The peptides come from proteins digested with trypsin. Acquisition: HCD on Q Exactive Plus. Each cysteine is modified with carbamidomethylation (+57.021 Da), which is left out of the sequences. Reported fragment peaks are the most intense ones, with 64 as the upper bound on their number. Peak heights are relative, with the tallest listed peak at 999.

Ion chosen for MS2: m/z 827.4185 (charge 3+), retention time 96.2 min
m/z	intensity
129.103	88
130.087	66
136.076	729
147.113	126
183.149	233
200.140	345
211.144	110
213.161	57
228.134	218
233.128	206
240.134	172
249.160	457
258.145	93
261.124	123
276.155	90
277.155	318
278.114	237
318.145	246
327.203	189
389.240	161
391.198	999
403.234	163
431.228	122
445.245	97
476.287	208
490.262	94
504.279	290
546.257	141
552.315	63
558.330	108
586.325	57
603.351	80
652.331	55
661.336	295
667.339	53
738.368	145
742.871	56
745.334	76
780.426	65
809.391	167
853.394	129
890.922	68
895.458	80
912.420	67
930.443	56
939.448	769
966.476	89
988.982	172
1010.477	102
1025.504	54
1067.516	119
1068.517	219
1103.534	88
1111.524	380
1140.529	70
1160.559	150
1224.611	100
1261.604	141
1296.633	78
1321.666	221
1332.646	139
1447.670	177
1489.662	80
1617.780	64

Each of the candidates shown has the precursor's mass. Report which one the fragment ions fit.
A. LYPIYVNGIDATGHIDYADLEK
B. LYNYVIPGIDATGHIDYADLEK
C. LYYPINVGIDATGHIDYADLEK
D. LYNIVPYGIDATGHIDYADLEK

LYNIVPYGIDATGHIDYADLEK, option D.

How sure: 99%
Interpreted peaks: y1 (147.113), y2 (276.155), y3 (389.240), y6 (738.368), y7 (853.394), y8 (966.476), y9 (1103.534), y10 (1160.559), y11 (1261.604), y12 (1332.646), y13 (1447.670), y15 (1617.780), y15++ (809.391), y16++ (890.922), y17++ (939.448), b2 (277.155), b3 (391.198), b4 (504.279), b5 (603.351), b18++ (988.982), y1-H2O (129.103), y1-NH3 (130.087), y2-H2O (258.145), y17-H2O++ (930.443), b5-NH3 (586.325), a2 (249.160), a4 (476.287), internal NI-CO (200.140), internal IV (213.161), internal NI (228.134), internal PY-CO (233.128), internal PY (261.124), internal YN (278.114), internal PYG (318.145), internal NIV (327.203), internal PYGID (546.257), immonium Y (136.076)
Probable second peptide in the scan: LGYPITDDLDIYTR/2 at m/z 827.92, with b4 (431.228), y4 (552.315), y5 (667.339), y6 (780.426), y7 (895.458), y8 (1010.477), y9 (1111.524), y10 (1224.611), y11 (1321.666)